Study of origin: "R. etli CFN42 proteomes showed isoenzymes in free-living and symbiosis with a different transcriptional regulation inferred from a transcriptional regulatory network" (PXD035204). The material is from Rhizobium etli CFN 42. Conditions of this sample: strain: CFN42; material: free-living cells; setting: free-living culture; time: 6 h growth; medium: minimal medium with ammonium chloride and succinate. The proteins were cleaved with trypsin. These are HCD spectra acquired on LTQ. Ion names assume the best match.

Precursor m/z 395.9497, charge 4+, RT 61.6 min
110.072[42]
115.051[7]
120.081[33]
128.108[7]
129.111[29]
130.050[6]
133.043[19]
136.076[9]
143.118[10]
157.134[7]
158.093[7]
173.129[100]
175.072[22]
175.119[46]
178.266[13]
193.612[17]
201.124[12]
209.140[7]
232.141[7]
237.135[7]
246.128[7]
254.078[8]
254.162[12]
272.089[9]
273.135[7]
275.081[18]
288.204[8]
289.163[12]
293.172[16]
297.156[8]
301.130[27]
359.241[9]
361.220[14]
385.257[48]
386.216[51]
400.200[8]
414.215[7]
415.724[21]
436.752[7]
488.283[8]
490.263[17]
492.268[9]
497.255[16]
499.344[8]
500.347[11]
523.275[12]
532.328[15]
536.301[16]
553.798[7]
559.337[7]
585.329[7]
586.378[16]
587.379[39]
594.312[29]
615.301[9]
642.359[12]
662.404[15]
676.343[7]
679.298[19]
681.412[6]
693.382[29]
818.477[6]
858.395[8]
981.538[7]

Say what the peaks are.
- y1, 175.119
- y2, 232.141
- y3, 289.163
- y4, 386.216
- y4^2+, 193.612
- y5, 523.275
- y6, 594.312
- y7, 693.382
- y8^2+, 415.724
- y9^2+, 497.255
- y10^2+, 553.798
- b2, 201.124
- y1-17, 158.093
- b4-18, 297.156
- a2, 173.129
- internal GG, 115.051
- internal HV-28, 209.140
- internal HV, 237.135
- internal YH-28, 273.135
- internal GGC(+57.02), 275.081
- internal YH, 301.130
- internal YHV, 400.200
- internal IYH, 414.215
- immonium H, 110.072
- immonium C(cam), 133.043
- immonium Y, 136.076

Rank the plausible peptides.
SIGGC(+57.02)IYHVAHPGGR
P(correct): 99%

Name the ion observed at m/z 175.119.
m/z 175.119 = y1; the last residue (R), charge 1+.

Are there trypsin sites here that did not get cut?
Zero missed sites.